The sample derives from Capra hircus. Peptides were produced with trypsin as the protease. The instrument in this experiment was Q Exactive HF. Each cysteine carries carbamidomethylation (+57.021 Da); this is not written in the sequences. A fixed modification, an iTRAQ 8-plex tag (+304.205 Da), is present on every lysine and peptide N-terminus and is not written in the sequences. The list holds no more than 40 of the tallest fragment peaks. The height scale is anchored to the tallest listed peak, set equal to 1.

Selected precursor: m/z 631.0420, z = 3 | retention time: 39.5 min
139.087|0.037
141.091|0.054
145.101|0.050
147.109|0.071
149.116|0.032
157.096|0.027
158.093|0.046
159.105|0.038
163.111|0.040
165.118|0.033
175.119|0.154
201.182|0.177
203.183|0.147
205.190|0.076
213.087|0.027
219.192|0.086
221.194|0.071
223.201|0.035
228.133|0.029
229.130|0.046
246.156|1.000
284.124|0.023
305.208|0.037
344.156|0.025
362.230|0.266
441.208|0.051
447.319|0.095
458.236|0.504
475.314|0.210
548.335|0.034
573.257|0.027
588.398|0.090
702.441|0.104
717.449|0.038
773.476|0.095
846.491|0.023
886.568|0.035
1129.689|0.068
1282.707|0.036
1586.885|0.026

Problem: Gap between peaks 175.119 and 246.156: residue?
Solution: Measured gap 71.037 versus residue mass 71.037: a match to alanine (A).

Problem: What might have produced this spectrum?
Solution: GIINAIKDPDAR, probability 0.99

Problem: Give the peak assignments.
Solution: 158.093 y1-NH3, 175.119 y1, 213.087 internal DP, 228.133 internal IN, 229.130 y2-NH3, 246.156 y2, 284.124 internal PDA, 344.156 y3-NH3, 362.230 b1, 441.208 y4-NH3, 447.319 a2, 458.236 y4, 475.314 b2, 548.335 internal KD, 573.257 y5, 588.398 b3, 702.441 b4, 717.449 b8++, 773.476 b5, 886.568 b6

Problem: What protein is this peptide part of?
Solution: NADH dehydrogenase [ubiquinone] 1 alpha subcomplex subunit 9, mitochondrial (NDUFA9, A0A8C2QSR2), residues 280 to 291.

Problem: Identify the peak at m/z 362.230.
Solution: m/z 362.230 is due to b1, that is, the first residue (G), charge 1+.